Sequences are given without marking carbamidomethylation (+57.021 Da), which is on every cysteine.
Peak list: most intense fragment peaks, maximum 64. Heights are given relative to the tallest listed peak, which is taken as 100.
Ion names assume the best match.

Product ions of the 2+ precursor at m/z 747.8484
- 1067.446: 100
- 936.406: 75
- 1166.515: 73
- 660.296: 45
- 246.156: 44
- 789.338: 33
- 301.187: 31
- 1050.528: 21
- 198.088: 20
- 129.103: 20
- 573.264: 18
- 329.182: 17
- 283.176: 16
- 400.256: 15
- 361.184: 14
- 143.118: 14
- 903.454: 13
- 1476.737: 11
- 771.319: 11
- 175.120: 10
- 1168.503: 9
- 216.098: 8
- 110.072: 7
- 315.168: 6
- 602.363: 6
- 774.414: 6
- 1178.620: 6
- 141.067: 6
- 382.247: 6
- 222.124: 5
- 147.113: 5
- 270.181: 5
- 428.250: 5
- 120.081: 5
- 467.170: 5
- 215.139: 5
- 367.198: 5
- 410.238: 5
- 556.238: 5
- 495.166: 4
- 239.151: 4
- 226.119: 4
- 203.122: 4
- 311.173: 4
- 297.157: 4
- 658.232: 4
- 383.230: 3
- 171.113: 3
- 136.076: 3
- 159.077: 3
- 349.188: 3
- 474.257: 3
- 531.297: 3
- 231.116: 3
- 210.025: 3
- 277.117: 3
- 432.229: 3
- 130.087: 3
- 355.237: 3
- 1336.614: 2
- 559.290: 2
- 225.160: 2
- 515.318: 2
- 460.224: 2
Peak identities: immonium F 120.081 | b2-18 141.067 | internal-GI-28 143.118 | b2 159.077 | internal-GI 171.113 | y1 175.120 | b3-18 198.088 | internal-VM-28 203.122 | b3 216.098 | internal-VM 231.116 | y2 246.156 | internal-GIV 270.181 | internal-FE 277.117 | a4 301.187 | b4-18 311.173 | b4 329.182 | y3 361.184 | a5 400.256 | b5-18 410.238 | b5 428.250 | a6 531.297 | y5-17 556.238 | b6 559.290 | y5 573.264 | y6 660.296 | y7 789.338 | y8 936.406 | y9 1067.446 | y10 1166.515 | y12 1336.614
Possible sequences:
  GTGIVMFESPDDAR (99%)
Theoretical neutral mass: 1493.6820 Da
Mass error: +0.1 ppm
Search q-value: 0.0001
Neutral mass: 1493.682 Da

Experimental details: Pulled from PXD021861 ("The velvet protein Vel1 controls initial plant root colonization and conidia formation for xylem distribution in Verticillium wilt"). This one is from Verticillium dahliae JR2. Enzymatic digestion was performed using trypsin. What were the spectra measured on? Q Exactive HF. Fragments with a clear isotope pattern were recalculated as singly charged ions.